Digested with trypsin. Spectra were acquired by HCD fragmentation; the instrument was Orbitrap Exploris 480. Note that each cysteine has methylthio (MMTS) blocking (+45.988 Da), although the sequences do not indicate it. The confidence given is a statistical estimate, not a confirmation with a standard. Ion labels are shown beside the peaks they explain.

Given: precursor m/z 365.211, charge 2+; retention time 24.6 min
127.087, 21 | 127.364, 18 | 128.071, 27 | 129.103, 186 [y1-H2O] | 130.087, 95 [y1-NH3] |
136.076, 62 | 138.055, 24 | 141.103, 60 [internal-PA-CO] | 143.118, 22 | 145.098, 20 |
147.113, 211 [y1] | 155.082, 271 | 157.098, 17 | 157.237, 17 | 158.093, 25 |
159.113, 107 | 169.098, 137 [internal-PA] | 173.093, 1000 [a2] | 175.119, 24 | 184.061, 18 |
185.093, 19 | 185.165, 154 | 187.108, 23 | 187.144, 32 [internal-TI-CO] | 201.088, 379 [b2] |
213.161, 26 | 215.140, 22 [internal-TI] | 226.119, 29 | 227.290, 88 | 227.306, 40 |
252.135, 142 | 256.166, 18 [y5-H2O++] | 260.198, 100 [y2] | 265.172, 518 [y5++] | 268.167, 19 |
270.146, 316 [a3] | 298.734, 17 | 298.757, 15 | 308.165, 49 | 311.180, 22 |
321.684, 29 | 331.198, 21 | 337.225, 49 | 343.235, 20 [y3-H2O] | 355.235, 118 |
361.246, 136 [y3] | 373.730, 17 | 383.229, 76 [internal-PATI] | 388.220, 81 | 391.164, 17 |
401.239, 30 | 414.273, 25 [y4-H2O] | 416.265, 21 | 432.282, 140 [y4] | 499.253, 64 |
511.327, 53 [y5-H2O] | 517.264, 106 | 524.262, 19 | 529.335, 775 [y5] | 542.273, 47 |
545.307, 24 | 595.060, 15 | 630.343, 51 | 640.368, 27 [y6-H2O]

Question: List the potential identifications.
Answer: AEPATIK [0.95]